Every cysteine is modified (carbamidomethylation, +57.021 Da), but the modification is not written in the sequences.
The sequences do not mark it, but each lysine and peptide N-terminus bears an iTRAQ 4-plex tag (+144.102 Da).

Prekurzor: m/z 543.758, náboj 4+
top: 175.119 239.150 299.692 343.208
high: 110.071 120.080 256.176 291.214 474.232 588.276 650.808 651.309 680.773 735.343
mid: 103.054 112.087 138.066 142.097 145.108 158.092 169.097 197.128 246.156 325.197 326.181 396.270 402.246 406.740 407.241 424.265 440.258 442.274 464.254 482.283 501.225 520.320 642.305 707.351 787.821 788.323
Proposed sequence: EAENFHEEDDVDVRPAR
Conf.: 0.99
Mods: only the fixed ones; Formula: C88[13C]3H138N27[15N]O34; Share of listed intensity explained: 76%; Cleavages seen: 11 of 16; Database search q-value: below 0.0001; From protein: Nexilin (NEXN, Q0ZGT2); Neutral mass: 2171.003 Da
Marked peaks:
110.071,imm. H
112.087,imm. R-NH3
120.080,imm. F
145.108,whole tag
158.092,y1-NH3
169.097,internal PA
175.119,y1
246.156,y2
256.176,internal VR
299.692,y5++
325.197,y3-H2O
326.181,y3-NH3
343.208,y3
406.740,y7++
424.265,internal VRPA
464.254,y8++
474.232,b3
482.283,y4-NH3
501.225,b7++
588.276,b4
650.808,y11++
651.309,y11++ isotope
680.773,b10++
707.351,a5
735.343,b5
787.821,b12++
788.323,b12++ isotope

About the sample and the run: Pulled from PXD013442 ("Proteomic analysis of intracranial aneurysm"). The biological material was derived from Homo sapiens. Conditions of this sample: material: brain vessel tissue; groups in itraq mix: control and three intracranial aneurysm subgroups (pooled). Proteins were proteolysed with trypsin. The fragmentation method was HCD, and the measurements were made on LTQ Orbitrap.